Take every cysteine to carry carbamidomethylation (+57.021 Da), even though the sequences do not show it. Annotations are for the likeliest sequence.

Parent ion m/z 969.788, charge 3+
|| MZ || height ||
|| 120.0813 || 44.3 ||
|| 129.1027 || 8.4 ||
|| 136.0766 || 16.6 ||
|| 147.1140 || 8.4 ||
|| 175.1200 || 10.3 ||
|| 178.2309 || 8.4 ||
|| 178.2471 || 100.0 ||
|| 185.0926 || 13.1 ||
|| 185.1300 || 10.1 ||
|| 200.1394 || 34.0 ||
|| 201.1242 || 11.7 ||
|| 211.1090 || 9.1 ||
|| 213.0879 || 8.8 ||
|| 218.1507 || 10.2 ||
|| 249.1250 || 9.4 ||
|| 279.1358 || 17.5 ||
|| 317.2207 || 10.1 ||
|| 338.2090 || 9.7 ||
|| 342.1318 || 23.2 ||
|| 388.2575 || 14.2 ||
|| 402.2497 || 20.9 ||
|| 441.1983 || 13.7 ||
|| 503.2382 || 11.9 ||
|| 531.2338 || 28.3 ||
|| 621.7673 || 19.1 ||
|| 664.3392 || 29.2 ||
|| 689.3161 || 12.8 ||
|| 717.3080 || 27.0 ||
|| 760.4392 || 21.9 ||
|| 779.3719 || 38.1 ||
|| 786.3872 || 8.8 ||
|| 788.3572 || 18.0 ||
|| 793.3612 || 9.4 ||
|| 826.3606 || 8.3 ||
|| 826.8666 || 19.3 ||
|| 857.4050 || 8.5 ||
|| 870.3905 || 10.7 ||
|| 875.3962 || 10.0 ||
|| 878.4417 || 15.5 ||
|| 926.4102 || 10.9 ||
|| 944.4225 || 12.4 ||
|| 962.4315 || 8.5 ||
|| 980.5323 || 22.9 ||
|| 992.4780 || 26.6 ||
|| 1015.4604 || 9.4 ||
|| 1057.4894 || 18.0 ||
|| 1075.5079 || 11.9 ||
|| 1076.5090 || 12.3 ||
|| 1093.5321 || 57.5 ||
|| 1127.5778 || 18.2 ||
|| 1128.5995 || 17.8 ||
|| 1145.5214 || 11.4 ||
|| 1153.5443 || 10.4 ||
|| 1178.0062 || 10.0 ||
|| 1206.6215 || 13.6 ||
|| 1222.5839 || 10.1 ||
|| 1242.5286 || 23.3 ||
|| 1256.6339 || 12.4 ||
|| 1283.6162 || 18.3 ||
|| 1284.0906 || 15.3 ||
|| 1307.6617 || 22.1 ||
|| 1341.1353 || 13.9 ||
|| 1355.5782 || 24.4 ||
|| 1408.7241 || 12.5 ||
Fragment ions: 120.0813 immonium F; 129.1027 y1-H2O+; 136.0766 immonium Y; 147.1140 y1+; 200.1394 y2-H2O+; 201.1242 y2-NH3+; 218.1507 y2+; 317.2207 y3+; 388.2575 y4+; 503.2382 a6+; 531.2338 b6+; 664.3392 y13++; 689.3161 a7+; 717.3080 b7+; 760.4392 y8+; 788.3572 b8+; 826.3606 b16++; 875.3962 b9+; 944.4225 b10-H2O+; 962.4315 b10+; 980.5323 y10+; 1057.4894 b11-H2O+; 1075.5079 b11+; 1076.5090 b11+ isotope; 1127.5778 y11+; 1222.5839 b12+; 1256.6339 y12+
Possible identities:
#1 [Gln->pyro-Glu]-QGHGPAWASSLFEDNAEFGYGMALAVAK, 99%
Elemental formula: C132H187N33O40S | Bond coverage: 16 of 27 | Observed mass: 2906.342 Da

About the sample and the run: This sample is of Moorella thermoacetica ATCC 39073 origin. The sample: strain: ATCC 39073. Protein cleavage by trypsin. Which instrument and fragmentation? Orbitrap Fusion Lumos and HCD.